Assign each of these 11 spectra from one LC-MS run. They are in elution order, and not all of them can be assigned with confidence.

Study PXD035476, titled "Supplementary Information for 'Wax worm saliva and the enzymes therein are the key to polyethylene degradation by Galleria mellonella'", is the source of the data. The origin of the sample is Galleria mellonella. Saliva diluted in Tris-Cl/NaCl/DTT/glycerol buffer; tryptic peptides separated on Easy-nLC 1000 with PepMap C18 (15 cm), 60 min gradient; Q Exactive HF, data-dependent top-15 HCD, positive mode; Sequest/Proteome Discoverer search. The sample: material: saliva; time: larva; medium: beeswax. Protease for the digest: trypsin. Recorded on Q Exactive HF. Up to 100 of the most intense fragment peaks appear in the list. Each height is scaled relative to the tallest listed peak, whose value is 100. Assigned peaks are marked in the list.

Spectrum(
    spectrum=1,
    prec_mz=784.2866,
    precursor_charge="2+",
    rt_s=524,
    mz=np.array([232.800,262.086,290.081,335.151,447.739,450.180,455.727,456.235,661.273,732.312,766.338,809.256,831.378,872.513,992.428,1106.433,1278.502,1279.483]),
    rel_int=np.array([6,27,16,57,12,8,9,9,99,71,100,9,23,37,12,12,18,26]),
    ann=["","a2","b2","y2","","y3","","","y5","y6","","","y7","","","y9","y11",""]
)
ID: C(+57.02)EN(+0.98)GDC(+57.02)VAPNDC(+57.02)R
Match confidence: probable
Also possible: none in contention
Molecular formula: C57H90N20O26S3
Neutral mass: 1566.559 Da
Order taken from the database: C1-E2, N3-G4, D5-C6, P9-N10, C12-R13

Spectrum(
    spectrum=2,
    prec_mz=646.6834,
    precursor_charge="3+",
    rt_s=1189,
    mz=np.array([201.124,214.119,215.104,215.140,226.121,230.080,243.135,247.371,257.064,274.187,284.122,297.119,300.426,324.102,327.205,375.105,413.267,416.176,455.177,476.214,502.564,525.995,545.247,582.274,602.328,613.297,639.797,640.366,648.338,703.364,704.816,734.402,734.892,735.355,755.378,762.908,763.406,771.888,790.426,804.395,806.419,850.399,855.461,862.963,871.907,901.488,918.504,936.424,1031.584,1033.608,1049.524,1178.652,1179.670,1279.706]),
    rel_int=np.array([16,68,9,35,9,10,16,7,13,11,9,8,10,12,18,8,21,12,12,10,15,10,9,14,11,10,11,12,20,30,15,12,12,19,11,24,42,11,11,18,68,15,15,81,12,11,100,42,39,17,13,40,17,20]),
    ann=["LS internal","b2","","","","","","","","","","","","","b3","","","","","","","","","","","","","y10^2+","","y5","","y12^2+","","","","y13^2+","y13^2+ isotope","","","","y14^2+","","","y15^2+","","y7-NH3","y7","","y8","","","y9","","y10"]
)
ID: NVLSGSTTFISKQENK(+57.02)K
Match confidence: possible
Also possible: NVLSGSTTFISKQE(+57.02)NKK - unlikely
Too few site-determining ions to place the modification firmly.
Neutral mass: 1937.028 Da

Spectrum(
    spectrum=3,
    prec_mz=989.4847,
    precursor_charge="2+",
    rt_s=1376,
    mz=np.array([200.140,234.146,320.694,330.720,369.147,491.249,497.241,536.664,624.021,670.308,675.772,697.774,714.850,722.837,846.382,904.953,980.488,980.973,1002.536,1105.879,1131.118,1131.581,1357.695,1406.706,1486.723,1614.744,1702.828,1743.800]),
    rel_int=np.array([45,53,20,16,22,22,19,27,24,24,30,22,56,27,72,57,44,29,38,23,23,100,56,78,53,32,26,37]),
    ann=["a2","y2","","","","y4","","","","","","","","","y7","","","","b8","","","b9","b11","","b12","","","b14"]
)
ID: NLIYNRVEEPEEQESK with an M+1 precursor
Match confidence: probable
Also possible: none in contention
Molecular formula: C84H133N23O32
Neutral mass: 1976.955 Da (M+1 peak)
Order taken from the database: N1-E8, P10-E11, Q13-E14, S15-K16

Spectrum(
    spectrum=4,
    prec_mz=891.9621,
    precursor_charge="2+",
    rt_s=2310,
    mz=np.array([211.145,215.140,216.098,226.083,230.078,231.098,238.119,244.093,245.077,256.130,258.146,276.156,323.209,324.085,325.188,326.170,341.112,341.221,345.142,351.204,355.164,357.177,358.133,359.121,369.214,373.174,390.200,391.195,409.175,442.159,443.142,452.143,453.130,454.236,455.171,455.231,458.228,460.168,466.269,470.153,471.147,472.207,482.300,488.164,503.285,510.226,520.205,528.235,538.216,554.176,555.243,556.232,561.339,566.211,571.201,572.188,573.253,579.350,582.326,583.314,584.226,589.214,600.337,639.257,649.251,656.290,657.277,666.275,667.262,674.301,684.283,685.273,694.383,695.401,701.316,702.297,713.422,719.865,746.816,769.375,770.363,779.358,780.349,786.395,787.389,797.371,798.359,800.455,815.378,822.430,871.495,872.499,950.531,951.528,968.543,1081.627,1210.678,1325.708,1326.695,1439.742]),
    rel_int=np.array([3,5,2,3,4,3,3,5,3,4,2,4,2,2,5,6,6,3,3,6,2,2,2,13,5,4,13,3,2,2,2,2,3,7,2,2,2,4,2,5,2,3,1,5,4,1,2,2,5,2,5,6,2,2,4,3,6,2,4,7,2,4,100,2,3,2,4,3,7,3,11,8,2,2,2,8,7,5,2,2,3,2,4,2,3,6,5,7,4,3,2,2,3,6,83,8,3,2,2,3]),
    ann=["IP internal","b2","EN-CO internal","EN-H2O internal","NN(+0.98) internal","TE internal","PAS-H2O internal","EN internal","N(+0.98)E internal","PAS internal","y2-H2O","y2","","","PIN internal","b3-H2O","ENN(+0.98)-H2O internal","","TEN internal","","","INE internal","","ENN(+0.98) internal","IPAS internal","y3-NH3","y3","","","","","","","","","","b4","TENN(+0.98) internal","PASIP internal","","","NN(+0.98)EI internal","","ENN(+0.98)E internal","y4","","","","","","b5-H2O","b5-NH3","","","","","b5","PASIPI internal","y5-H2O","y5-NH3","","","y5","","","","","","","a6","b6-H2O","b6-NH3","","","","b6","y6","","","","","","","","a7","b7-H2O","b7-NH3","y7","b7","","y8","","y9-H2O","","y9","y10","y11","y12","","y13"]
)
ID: LTENN(+0.98)EIPASIPINEK
Match confidence: confident
Also possible: none in contention
Molecular formula: C77H127N19O29
Neutral mass: 1781.910 Da
Order taken from the database: L1-T2, E15-K16

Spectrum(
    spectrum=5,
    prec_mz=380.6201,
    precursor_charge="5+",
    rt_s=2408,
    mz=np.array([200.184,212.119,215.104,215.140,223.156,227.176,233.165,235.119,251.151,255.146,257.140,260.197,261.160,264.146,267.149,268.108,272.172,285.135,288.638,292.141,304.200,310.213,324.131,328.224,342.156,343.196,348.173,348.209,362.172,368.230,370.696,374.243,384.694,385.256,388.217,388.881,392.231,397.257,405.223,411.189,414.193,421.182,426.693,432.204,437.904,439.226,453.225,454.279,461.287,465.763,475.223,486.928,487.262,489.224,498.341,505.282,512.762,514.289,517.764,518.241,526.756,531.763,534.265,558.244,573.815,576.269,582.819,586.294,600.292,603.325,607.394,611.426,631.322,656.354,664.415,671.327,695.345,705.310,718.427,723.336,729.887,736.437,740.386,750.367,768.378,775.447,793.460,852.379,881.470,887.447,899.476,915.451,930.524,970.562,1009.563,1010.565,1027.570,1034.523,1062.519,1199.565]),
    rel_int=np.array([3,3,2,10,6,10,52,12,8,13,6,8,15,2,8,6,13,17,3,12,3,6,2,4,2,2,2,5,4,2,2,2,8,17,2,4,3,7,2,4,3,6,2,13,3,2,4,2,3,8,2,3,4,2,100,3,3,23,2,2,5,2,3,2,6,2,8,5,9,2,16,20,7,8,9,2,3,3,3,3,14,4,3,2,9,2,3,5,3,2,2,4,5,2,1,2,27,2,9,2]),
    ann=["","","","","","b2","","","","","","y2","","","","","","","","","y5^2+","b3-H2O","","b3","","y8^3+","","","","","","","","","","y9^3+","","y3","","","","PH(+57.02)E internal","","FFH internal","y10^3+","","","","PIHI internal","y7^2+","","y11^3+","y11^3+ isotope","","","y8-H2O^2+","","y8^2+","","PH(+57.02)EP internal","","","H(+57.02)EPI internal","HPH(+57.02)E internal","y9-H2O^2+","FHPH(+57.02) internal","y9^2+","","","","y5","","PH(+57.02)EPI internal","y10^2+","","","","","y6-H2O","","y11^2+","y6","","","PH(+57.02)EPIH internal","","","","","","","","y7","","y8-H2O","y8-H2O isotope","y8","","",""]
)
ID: LLTLFFHPH(+57.02)EPIHIK
Match confidence: possible
Also possible: LLTLFFHPHE(+57.02)PIHIK - unlikely
Too few site-determining ions to place the modification firmly.
Neutral mass: 1898.064 Da

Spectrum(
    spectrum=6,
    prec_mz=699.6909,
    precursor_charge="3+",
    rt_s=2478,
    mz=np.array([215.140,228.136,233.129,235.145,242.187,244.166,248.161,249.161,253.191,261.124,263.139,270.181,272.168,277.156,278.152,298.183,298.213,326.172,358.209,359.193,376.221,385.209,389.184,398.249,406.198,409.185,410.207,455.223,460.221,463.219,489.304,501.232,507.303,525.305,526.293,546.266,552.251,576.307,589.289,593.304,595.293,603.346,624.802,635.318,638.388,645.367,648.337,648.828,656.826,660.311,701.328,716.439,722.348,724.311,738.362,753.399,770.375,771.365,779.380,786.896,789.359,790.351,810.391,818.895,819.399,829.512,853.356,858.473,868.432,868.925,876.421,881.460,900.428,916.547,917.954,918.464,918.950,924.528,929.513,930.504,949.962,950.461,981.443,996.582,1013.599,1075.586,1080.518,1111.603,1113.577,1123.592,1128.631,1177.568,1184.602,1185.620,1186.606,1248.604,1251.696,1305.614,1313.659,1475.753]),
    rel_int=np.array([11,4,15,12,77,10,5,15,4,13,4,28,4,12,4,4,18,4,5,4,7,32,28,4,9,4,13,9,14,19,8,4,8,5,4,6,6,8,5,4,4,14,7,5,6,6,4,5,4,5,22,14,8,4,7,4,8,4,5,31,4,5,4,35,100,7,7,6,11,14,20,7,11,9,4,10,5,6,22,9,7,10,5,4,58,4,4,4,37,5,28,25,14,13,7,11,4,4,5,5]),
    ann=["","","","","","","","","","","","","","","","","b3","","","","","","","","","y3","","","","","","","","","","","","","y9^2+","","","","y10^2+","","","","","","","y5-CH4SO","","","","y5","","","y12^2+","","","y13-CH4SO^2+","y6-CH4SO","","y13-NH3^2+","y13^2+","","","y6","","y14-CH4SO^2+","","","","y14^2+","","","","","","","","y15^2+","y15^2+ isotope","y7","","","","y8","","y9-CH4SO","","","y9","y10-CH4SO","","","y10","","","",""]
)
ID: VVVYPYQAPVKEWESM(+15.99)R
Match confidence: probable
Also possible: none in contention
Molecular formula: C97H145N23O27S
Neutral mass: 2096.051 Da
Order taken from the database: Y6-Q7, W13-E14, S15-R17

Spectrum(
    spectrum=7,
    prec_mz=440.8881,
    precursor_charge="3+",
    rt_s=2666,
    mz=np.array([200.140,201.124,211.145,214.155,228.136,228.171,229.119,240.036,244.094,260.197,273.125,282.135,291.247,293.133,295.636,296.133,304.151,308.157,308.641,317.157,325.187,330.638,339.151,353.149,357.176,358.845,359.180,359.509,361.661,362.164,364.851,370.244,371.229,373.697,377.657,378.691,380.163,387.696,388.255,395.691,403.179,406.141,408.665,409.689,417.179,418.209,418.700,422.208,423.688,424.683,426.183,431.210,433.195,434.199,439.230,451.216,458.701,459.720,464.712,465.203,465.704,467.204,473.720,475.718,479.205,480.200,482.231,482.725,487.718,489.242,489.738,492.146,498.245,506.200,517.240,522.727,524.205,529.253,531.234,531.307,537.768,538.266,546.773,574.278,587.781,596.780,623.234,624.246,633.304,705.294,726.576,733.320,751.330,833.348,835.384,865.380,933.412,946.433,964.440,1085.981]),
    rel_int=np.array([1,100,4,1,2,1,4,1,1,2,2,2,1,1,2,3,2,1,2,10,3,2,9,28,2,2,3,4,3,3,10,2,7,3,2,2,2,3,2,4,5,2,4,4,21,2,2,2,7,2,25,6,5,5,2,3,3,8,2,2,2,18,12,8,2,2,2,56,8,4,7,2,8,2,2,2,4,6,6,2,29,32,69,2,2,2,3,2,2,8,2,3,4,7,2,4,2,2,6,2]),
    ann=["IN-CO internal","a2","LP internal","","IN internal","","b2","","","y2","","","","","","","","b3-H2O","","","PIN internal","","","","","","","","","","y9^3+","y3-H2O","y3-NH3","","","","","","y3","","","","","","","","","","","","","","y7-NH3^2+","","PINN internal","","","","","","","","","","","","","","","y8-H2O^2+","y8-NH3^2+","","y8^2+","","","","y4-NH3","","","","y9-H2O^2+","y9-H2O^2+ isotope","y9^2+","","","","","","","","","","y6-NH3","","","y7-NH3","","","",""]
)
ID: DLPINNLDQLK with a calcium ion in place of two protons (+37.947 Da) (unlocalised)
Match confidence: possible
Also possible: none in contention
Neutral mass: 1319.642 Da

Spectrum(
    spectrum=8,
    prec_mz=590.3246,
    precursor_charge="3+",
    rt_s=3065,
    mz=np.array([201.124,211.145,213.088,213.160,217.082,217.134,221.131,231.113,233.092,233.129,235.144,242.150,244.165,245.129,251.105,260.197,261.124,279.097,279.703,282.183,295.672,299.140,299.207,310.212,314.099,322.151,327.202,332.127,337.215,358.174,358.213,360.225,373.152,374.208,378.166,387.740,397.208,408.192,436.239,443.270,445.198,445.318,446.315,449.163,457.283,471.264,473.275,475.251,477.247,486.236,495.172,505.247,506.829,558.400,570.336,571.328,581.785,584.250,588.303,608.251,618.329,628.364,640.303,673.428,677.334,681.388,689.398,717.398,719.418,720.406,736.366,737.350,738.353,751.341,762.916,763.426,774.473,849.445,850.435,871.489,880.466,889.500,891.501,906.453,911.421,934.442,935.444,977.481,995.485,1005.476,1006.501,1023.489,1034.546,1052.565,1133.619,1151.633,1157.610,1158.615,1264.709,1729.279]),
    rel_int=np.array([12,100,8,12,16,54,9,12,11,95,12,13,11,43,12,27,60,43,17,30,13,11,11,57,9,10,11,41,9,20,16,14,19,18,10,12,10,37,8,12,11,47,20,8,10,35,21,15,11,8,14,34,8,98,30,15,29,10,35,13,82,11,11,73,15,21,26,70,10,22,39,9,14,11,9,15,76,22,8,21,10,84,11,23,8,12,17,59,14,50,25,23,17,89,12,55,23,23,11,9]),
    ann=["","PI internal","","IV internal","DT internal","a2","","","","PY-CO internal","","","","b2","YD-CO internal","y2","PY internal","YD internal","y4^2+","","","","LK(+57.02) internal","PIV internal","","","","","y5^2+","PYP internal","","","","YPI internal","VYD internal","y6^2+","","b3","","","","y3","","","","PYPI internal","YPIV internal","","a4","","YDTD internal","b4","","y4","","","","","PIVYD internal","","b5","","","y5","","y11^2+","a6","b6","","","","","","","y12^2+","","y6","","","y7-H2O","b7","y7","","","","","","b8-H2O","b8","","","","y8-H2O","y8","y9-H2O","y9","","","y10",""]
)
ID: FPYPIVYDTDLK(+57.02)LK
Match confidence: likely
Also possible: PFYPIVYDTDLK(+57.02)LK - unlikely
The order of two neighbouring residues is in doubt.
Neutral mass: 1767.952 Da

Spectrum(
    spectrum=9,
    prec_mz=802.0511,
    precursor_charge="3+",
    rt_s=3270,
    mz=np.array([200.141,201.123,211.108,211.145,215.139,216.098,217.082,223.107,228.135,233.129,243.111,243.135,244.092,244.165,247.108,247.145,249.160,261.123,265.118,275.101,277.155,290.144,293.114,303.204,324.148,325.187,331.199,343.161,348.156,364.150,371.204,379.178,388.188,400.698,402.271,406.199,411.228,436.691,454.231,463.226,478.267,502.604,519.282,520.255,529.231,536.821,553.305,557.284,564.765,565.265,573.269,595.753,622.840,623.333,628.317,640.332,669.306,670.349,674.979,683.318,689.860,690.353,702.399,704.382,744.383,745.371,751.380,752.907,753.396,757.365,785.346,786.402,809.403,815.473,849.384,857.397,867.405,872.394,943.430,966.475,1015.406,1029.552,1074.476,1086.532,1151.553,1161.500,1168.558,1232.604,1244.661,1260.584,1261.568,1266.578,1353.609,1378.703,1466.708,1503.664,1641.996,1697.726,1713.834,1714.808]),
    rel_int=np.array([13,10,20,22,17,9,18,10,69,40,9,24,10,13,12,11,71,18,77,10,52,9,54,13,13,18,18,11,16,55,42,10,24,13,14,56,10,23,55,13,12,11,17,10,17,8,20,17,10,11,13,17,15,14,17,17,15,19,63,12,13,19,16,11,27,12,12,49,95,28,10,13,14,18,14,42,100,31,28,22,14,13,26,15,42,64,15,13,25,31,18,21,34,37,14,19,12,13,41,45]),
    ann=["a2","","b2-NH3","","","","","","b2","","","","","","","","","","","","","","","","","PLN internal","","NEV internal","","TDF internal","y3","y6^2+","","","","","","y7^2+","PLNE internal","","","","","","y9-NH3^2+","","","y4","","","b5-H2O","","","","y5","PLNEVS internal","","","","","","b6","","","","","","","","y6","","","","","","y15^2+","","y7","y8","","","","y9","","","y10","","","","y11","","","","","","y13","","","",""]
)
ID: VQTDFVPLNEVSMADEAWHSK with an M+1 precursor
Match confidence: confident
Also possible: none in contention
Molecular formula: C106H159N27O35S
Neutral mass: 2403.131 Da (M+1 peak)
Order taken from the database: V1-Q2, T3-V6, P7-L8, N9-E10, H19-K21

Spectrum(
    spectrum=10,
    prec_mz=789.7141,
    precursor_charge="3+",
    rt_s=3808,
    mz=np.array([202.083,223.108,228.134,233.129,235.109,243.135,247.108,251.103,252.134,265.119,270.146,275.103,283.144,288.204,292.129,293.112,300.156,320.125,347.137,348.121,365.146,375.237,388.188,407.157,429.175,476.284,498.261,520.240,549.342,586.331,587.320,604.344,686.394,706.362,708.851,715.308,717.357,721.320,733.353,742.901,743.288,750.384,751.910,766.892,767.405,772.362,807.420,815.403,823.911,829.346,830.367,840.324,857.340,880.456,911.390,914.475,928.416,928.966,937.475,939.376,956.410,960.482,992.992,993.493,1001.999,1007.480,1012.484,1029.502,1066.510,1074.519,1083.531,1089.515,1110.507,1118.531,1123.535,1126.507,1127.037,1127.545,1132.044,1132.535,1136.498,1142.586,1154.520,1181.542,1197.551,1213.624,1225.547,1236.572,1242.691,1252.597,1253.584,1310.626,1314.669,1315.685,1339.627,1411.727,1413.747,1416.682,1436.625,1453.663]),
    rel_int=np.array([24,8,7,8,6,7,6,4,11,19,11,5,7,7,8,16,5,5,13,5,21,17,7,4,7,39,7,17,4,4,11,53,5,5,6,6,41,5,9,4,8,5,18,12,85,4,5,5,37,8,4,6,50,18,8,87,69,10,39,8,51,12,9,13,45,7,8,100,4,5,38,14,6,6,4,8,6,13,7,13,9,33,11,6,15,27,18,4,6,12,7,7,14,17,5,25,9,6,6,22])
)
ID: unknown
Neutral mass: 2366.120 Da

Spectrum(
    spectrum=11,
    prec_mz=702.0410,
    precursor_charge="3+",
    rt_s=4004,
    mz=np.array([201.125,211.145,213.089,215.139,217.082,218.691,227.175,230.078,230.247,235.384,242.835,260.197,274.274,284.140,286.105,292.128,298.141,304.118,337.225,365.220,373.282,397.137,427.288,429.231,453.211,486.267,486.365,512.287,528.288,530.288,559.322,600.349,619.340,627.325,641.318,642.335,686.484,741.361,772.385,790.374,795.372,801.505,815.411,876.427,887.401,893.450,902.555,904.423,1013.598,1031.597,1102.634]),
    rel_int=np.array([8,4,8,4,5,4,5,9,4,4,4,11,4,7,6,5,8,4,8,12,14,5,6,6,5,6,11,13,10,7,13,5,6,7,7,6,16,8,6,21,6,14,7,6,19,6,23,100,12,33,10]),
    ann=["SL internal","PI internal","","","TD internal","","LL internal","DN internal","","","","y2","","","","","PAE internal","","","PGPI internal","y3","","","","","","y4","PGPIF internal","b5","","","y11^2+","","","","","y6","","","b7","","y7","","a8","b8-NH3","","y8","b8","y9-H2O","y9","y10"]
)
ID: YPGPIFDNPAETDSLLLIK with an M+1 precursor
Match confidence: confident
Also possible: none in contention
Molecular formula: C98H151N21O30
Neutral mass: 2103.101 Da (M+1 peak)
Order taken from the database: Y1-I5, F6-D7, S14-L15, I18-K19